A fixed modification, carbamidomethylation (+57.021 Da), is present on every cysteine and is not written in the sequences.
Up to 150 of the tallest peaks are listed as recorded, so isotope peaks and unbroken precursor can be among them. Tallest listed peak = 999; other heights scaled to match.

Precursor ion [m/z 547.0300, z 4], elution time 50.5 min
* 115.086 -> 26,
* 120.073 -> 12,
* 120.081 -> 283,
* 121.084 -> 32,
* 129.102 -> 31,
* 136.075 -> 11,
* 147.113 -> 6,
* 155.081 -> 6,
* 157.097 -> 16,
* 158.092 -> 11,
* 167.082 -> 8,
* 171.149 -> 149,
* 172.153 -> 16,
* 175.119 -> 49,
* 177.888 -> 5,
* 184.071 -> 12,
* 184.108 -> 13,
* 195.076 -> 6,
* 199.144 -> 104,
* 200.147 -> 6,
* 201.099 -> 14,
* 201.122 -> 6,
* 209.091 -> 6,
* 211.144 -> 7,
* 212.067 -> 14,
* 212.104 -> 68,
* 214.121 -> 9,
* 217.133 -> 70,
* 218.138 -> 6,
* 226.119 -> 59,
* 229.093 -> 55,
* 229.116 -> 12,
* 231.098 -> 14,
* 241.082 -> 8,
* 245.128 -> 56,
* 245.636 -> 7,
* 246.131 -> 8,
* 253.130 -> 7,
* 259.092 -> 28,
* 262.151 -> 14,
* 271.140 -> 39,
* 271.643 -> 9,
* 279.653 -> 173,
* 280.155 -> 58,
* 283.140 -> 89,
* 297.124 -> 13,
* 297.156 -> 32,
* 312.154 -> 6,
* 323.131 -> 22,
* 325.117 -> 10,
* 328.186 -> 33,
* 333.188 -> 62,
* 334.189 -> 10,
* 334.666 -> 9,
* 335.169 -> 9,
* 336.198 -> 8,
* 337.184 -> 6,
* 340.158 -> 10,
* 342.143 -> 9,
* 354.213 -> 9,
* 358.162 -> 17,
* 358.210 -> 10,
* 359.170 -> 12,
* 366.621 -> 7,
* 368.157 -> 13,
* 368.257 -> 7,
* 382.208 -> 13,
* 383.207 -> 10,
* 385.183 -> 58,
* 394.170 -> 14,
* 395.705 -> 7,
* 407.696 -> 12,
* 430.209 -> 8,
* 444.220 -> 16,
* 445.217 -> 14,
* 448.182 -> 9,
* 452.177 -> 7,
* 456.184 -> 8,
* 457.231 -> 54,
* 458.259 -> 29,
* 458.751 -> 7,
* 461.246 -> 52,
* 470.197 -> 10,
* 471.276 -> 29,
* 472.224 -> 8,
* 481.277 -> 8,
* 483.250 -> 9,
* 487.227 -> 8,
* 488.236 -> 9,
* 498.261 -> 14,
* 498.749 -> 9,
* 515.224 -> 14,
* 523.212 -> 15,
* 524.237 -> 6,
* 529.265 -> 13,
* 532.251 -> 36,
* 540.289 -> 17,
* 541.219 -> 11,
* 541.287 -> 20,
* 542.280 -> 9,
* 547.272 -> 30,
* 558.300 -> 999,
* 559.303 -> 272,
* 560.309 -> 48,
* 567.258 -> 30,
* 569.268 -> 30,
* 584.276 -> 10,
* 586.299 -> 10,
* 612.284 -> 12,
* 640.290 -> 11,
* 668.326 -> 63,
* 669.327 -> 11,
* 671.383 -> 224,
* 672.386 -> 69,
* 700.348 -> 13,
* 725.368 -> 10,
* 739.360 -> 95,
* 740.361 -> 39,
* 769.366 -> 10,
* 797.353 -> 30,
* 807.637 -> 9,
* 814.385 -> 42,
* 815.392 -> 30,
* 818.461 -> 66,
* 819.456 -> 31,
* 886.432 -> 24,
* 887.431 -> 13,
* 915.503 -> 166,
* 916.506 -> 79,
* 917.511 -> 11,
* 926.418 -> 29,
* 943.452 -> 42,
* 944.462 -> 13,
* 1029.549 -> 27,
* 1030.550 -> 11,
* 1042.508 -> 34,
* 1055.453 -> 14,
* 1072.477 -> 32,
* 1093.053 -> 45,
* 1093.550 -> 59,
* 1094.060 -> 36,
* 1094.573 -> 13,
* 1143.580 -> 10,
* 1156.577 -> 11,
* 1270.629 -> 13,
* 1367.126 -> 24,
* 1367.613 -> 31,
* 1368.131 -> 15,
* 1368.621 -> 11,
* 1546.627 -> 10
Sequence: VVEEPNAFGVNNPFLPQASR
Estimated confidence: 0.99
Mods: none | Molecular formula: C98H149N27O30 | Monoisotopic mass: 2184.0964 Da | Mass error: -2.5 ppm | Bonds covered: 17 of 19 | Protein: N-acetylglucosamine-1-phosphotransferase subunit gamma (GNPTG, Q9UJJ9) | Organism: Homo sapiens | Neutral mass: 2184.091 Da
Assignments:
| m/z | ion |
|---|---|
| 120.081 | immonium F |
| 121.084 | immonium F isotope |
| 129.102 | int. GV-CO |
| 157.097 | int. GV |
| 158.092 | y(1)-NH3 |
| 171.149 | a(2) |
| 172.153 | a(2) isotope |
| 175.119 | y(1) |
| 184.108 | int. PN-CO |
| 199.144 | b(2) |
| 200.147 | b(2) isotope |
| 201.099 | int. NN-CO |
| 201.122 | int. VE-CO |
| 211.144 | int. LP |
| 212.104 | int. PN |
| 214.121 | int. VN |
| 226.119 | int. PQ |
| 229.093 | int. NN |
| 229.116 | int. VE |
| 231.098 | int. EE-CO |
| 241.082 | int. EE-H2O |
| 245.128 | y(2)-NH3 |
| 246.131 | y(2)-NH3 isotope |
| 259.092 | int. EE |
| 262.151 | y(2) |
| 271.140 | y(5)-NH3²⁺ |
| 271.643 | y(5)-NH3²⁺ isotope |
| 279.653 | y(5)²⁺ |
| 280.155 | y(5)²⁺ isotope |
| 283.140 | int. PNA |
| 297.156 | int. PQA |
| 328.186 | b(3) |
| 333.188 | y(3) |
| 334.189 | y(3) isotope |
| 336.198 | y(6)²⁺ |
| 358.162 | int. VEE |
| 358.210 | int. PFL |
| 359.170 | int. NPF |
| 385.183 | int. GVNN |
| 430.209 | int. PNAF |
| 444.220 | y(4)-NH3 |
| 457.231 | b(4) |
| 458.259 | y(8)²⁺ |
| 461.246 | y(4) |
| 487.227 | int. PNAFG |
| 540.289 | y(5)-H2O |
| 558.300 | y(5) |
| 559.303 | y(5) isotope |
| 560.309 | y(5) 2nd isotope |
| 586.299 | int. PNAFGV |
| 668.326 | b(6) |
| 669.327 | b(6) isotope |
| 671.383 | y(6) |
| 672.386 | y(6) isotope |
| 739.360 | b(7) |
| 740.361 | b(7) isotope |
| 818.461 | y(7) |
| 886.432 | b(8) |
| 887.431 | b(8) isotope |
| 915.503 | y(8) |
| 916.506 | y(8) isotope |
| 917.511 | y(8) 2nd isotope |
| 926.418 | b(9)-NH3 |
| 943.452 | b(9) |
| 944.462 | b(9) isotope |
| 1029.549 | y(9) |
| 1030.550 | y(9) isotope |
| 1093.053 | p²⁺ |
| 1093.550 | p²⁺ isotope |
| 1094.060 | p²⁺ 2nd isotope |
| 1143.580 | y(10) |

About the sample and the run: Source organism: Homo sapiens. Protease for the digest: trypsin. Fragmentation technique: HCD.